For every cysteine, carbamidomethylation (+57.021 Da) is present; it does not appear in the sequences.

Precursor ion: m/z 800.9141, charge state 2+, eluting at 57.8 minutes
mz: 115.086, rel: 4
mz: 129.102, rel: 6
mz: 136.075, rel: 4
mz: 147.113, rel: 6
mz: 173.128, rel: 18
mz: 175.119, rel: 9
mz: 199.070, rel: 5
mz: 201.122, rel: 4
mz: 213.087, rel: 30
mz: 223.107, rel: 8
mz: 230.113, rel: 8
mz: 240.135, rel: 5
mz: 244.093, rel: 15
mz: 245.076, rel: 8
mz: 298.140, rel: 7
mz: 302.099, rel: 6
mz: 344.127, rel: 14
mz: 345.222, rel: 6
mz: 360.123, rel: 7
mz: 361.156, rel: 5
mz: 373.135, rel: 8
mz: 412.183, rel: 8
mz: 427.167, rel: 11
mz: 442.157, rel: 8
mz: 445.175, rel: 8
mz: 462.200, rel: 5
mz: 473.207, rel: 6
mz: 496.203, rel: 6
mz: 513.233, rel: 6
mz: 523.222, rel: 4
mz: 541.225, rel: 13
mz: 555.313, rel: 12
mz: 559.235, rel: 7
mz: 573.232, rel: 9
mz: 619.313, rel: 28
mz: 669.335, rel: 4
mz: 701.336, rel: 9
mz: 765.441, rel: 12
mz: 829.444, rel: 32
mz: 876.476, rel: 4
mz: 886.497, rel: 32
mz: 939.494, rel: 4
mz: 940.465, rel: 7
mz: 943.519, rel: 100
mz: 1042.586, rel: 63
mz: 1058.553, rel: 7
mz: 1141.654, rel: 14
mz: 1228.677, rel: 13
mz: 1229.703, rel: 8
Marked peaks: 175.119 [y1 +R]; 345.222 [y3 +LG]; 886.497 [y8]; 943.519 [y9 +G]; 1042.586 [y10 +V]; 1141.654 [y11 +V]; 1228.677 [y12 +S]; 244.093 [b3 +AGD]; 373.135 [b4 +E]; 559.235 [b6 +SV]; 442.157 [b5-H2O]; 541.225 [b6-H2O]; 245.076 [DE internal]; 302.099 [GDE internal]
Plausible peptides:
1. AGDESVVGPTTELLGR (almost certain, 99%)
Mods: none; Theoretical neutral mass: 1599.8104 Da; Precursor mass error: +2.0 ppm; Matched intensity: 48%; From protein: Leukotriene A(4) hydrolase (ASPBRDRAFT_200201, A0A1L9U763); Location: 595-610; Taxon: Aspergillus brasiliensis; Residues whose order the peaks leave open: A1-D3, P9-L13, L14-G15

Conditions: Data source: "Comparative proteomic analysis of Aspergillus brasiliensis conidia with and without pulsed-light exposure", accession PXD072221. Sample from Aspergillus brasiliensis CBS 101740. Sample conditions: strain: CBS 101740; material: conidia; treatment: untreated control; dose: 0 J/cm2. The digesting enzyme was trypsin. Acquisition instrument: Q Exactive HF.